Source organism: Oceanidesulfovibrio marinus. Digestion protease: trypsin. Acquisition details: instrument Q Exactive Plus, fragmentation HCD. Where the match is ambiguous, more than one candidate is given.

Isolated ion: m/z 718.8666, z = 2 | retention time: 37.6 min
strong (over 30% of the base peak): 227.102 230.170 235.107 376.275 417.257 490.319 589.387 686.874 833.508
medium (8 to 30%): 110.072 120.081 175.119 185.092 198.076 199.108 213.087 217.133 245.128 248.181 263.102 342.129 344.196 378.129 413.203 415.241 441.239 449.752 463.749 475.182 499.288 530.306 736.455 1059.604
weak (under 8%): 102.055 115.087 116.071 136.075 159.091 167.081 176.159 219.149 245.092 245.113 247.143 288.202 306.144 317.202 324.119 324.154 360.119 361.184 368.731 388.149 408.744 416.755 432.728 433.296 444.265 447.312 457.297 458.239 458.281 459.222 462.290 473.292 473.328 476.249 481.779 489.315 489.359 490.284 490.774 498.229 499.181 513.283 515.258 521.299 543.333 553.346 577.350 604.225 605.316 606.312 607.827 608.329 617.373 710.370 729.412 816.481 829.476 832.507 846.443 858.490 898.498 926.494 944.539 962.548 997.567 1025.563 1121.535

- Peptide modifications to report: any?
  Yes, namely a TMT 6/10/11-plex tag on K10.

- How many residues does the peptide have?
  It has 10 residues.

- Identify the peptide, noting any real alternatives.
  DFDPEPFVNK(tmt) - 0.99

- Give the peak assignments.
  imm E: 102.055
imm F: 120.081
int DP-CO: 185.092
int PE-CO: 199.108
int DP: 213.087
int PF-CO: 217.133
int FV-CO: 219.149
int PE: 227.102
tag ion: 230.170
a2: 235.107
b2-H2O: 245.092
int PF: 245.128
int FV: 247.143
b2: 263.102
int PEP-H2O: 306.144
int DPE-H2O: 324.119
int PEP: 324.154
int DPE: 342.129
int PFV: 344.196
b3-H2O: 360.119
int FVN: 361.184
y1: 376.275
b3: 378.129
y5-NH3^2: 408.744
y5^2: 417.257
int PFVN: 458.239
y2-NH3: 473.292
b4: 475.182
y6^2: 481.779
y2: 490.319
y7-H2O^2: 521.299
y7^2: 530.306
y3: 589.387
b5: 604.225
y4: 736.455
y5-NH3: 816.481
y5: 833.508
y6-H2O: 944.539
y6: 962.548
y7: 1059.604

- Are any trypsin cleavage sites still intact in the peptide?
  No missed cleavages.

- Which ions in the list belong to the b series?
  b2, b3, b4 and b5.

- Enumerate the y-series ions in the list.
  y1, y2, y3, y4, y5, y6 and y7.

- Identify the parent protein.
  3-oxoacyl-[acyl-carrier-protein] synthase 2 (fabF, A0ABX6NFX6), residues 55 to 64.